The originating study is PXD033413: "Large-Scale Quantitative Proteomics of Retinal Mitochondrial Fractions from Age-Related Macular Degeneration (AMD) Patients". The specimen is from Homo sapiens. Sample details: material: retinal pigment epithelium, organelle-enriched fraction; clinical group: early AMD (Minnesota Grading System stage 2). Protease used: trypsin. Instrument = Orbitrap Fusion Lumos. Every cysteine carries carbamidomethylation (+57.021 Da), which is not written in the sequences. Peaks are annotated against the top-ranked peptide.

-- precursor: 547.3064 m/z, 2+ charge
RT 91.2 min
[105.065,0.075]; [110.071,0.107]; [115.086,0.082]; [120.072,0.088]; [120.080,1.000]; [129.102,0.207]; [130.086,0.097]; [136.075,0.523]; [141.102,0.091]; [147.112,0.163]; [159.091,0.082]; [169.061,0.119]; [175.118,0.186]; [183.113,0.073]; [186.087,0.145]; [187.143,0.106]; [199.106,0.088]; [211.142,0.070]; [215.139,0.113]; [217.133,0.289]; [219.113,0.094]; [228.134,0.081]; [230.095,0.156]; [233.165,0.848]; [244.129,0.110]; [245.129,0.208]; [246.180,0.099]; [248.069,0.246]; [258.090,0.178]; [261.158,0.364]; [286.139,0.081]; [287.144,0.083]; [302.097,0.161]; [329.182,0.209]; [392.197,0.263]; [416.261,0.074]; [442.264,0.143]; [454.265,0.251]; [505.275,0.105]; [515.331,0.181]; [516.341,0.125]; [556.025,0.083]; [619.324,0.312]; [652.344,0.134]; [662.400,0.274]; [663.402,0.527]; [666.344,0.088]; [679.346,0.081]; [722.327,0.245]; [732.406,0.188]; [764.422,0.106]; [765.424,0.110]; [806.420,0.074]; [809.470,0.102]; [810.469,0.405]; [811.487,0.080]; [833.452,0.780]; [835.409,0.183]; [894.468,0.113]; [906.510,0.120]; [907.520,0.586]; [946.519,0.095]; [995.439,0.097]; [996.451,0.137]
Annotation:
- 147.112: y1
- 392.197: y3
- 505.275: y4
- 619.324: y5
- 732.406: y6
- 261.158: b2
- 833.452: b7
- 129.102: y1-H2O
- 130.086: y1-NH3
- 244.129: y2-NH3
- 233.165: a2
- 329.182: internal TIN
- 442.264: internal LTIN
- 120.080: Imm-F
Candidates:
1. FLTINIMNK (prob. 0.99)
Molecular formula: C50H84N12O13S
Calculated mass: 1092.6002 Da
Mass error: -1.7 ppm
Matched intensity: 38%
Bonds covered: 7 of 8
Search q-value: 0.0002
Protein's organism: Homo sapiens
Residues whose order the peaks leave open: F1-L2